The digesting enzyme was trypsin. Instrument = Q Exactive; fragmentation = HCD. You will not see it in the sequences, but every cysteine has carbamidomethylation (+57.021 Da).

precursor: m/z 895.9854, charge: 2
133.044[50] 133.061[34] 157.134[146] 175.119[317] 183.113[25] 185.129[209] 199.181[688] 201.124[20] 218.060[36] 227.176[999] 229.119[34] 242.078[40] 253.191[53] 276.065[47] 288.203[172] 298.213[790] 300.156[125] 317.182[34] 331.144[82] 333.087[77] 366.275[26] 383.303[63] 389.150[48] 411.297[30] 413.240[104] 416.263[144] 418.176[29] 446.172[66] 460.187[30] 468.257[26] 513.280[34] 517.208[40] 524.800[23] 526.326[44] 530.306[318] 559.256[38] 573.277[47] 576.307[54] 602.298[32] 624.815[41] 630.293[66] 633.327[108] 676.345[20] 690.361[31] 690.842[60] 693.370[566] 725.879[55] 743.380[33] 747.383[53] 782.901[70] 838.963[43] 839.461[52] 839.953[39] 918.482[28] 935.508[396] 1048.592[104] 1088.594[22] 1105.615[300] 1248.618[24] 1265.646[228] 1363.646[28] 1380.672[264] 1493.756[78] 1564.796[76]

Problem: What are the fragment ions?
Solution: [(175.119, "y1 +R"), (288.203, "y2 +I"), (416.263, "y3 +Q"), (530.306, "y4 +N"), (693.370, "y5 +Y"), (935.508, "y6 +K[+114.0429]"), (1048.592, "y7 +L"), (524.800, "y7^2"), (1105.615, "y8 +G"), (1265.646, "y9 +C"), (633.327, "y9^2"), (1380.672, "y10 +D"), (690.842, "y10^2"), (1493.756, "y11 +L"), (747.383, "y11^2"), (1564.796, "y12 +A"), (782.901, "y12^2"), (227.176, "b2 +IL"), (298.213, "b3 +A"), (411.297, "b4 +L"), (526.326, "b5 +D"), (743.380, "b7 +CG"), (513.280, "y4-NH3"), (676.345, "y5-NH3"), (918.482, "y6-NH3"), (1088.594, "y8-NH3"), (1248.618, "y9-NH3"), (624.815, "y9-NH3^2"), (1363.646, "y10-NH3"), (199.181, "a2"), (383.303, "a4"), (157.134, "int LA-CO"), (185.129, "int LA"), (201.124, "int LD-CO"), (218.060, "int CG"), (229.119, "int LD"), (276.065, "int DC"), (300.156, "int ALD"), (331.144, "int CGL"), (333.087, "int DCG"), (389.150, "int LDC"), (413.240, "int LALD"), (446.172, "int LDCG"), (460.187, "int ALDC"), (133.044, "C(cam) immonium")]

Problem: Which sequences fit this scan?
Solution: {"ILALDCGLK[+114.0429]YNQIR": "99%"}

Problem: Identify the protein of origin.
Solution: Multifunctional protein CAD (CAD, P27708), residues 178 to 191.